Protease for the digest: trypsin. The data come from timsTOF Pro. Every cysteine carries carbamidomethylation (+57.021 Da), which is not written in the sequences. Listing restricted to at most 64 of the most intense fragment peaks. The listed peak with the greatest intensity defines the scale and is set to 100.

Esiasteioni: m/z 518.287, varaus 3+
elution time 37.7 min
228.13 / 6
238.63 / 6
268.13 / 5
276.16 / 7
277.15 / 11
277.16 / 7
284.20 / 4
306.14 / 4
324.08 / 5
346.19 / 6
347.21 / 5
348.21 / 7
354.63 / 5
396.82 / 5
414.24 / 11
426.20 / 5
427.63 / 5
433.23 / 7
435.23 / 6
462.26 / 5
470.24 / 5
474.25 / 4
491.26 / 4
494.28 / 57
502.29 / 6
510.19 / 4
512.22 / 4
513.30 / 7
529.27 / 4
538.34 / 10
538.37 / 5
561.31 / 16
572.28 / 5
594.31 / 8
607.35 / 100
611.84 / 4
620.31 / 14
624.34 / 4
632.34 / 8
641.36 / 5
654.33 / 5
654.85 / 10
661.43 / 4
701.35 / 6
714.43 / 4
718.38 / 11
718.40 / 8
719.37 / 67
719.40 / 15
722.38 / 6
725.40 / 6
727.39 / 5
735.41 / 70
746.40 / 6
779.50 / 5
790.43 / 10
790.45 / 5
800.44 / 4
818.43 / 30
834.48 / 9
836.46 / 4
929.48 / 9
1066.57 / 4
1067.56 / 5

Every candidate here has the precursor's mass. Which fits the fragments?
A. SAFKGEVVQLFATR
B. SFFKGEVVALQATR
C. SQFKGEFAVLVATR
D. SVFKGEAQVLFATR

Answer: A, SAFKGEVVQLFATR.

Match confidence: 99%
Peak identities: 238.63 (y4-H2O²⁺), 276.16 (y2), 306.14 (b3), 347.21 (y3), 491.26 (b5), 494.28 (y4), 607.35 (y5), 620.31 (b6), 701.35 (b7-H2O), 718.38 (y6-NH3), 719.37 (b7), 735.41 (y6), 790.45 (a8), 800.44 (b8-H2O), 818.43 (b8), 834.48 (y7), 929.48 (b9-NH3)